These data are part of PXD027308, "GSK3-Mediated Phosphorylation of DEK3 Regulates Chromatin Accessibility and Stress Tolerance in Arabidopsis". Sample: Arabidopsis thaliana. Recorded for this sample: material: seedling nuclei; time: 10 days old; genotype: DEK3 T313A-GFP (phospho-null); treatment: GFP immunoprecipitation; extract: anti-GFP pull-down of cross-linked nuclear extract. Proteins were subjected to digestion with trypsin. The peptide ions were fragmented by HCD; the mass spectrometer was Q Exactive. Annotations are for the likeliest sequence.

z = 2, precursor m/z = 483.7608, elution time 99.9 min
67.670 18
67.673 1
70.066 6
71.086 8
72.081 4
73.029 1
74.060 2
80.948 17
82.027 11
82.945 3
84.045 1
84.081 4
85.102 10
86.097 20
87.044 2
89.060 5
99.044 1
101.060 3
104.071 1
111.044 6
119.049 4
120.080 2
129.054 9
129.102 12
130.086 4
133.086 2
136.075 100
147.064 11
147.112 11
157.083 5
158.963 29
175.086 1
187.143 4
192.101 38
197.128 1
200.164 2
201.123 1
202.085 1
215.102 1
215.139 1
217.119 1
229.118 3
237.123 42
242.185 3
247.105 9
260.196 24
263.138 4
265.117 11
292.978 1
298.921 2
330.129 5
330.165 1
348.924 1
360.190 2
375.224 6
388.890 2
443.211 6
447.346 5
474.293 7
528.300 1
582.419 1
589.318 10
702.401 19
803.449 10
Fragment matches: 72.08 Imm-V, 74.06 Imm-T, 84.08 Imm-K-NH3, 86.10 Imm-L/I, 129.10 y(1)-H2O+, 130.09 y(1)-NH3+, 136.08 Imm-Y, 147.11 y(1)+, 187.14 internal-TL-CO, 197.13 internal-TL-H2O, 201.12 internal-LD-CO, 215.10 internal-DV, 215.14 internal-TL, 229.12 internal-LD, 237.12 a(2)+, 242.19 y(2)-H2O+, 247.11 b(2)-H2O+, 260.20 y(2)+, 265.12 b(2)+, 330.13 internal-DVD, 330.17 internal-TLD, 360.19 b(3)-H2O+, 375.22 y(3)+, 443.21 internal-LDVD, 474.29 y(4)+, 589.32 y(5)+, 702.40 y(6)+, 803.45 y(7)+
Best candidate: YTLDVDLK
Conf.: near certain, 99%
Modified residues: none; Calculated mass: 965.5070 Da; Error: +0.1 ppm; Intensity explained: 60%; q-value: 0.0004; Observed mass: 965.507 Da